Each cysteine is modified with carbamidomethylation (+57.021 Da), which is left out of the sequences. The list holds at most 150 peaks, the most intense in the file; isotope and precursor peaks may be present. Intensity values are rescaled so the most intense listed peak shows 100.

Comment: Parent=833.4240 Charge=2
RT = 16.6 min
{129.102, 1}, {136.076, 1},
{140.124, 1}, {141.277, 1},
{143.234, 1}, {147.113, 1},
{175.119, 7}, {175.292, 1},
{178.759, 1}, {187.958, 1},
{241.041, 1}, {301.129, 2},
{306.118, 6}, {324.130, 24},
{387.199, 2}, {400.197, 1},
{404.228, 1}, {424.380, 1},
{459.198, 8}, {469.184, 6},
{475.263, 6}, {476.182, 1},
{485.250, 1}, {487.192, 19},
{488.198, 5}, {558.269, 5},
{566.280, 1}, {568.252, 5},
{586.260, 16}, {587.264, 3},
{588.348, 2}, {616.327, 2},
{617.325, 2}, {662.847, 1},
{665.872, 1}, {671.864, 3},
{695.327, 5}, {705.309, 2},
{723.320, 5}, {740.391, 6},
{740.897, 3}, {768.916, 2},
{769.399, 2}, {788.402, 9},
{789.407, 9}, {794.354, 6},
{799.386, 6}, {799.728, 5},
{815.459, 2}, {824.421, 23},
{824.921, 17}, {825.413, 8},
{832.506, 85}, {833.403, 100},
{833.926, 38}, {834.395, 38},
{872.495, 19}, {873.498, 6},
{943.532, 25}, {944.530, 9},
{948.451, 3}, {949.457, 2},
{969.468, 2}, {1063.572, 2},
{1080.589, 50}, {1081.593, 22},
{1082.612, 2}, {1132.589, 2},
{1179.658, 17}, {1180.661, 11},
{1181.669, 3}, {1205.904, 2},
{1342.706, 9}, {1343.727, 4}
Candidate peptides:
1) EGHYVHAGNIIATQR (secure, 99%)
Elemental formula: C72H112N24O22
Calculated mass: 1664.8383 Da
Cleavages seen: 11 of 14
Protein match: Large ribosomal subunit protein bL27m (MRPL27, Q9P0M9)
Protein's organism: Homo sapiens
Precursor neutral mass: 1664.833 Da
Residues whose order the peaks leave open: G8-I10, T13-Q14
Annotation: 136.076 -> imm Y | 175.119 -> y(1) | 301.129 -> internal HY | 306.118 -> b(3)-H2O | 324.130 -> b(3) | 387.199 -> y(3)-NH3 | 400.197 -> internal HYV | 404.228 -> y(3) | 459.198 -> a(4) | 469.184 -> b(4)-H2O | 475.263 -> y(4) | 487.192 -> b(4) | 488.198 -> b(4) M+1 | 558.269 -> a(5) | 568.252 -> b(5)-H2O | 586.260 -> b(5) | 587.264 -> b(5) M+1 | 588.348 -> y(5) | 671.864 -> y(12) 2+ | 695.327 -> a(6) | 705.309 -> b(6)-H2O | 723.320 -> b(6) | 740.391 -> y(13) 2+ | 740.897 -> y(13) 2+ M+1 | 768.916 -> y(14) 2+ | 794.354 -> b(7) | 824.421 -> precursor-H2O 2+ | 824.921 -> precursor-H2O 2+ M+1 | 872.495 -> y(8) | 873.498 -> y(8) M+1 | 943.532 -> y(9) | 944.530 -> y(9) M+1 | 1063.572 -> y(10)-NH3 | 1080.589 -> y(10) | 1081.593 -> y(10) M+1 | 1179.658 -> y(11) | 1180.661 -> y(11) M+1 | 1181.669 -> y(11) M+2 | 1342.706 -> y(12)

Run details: Material from Homo sapiens was analysed. Conditions of this sample: run type: fraction series; strain: Hep3B; material: cells; health: hepatocellular carcinoma; method: Q Exactive, data-dependent LC-MS/MS; fraction: fraction 4. The fragments were produced by HCD.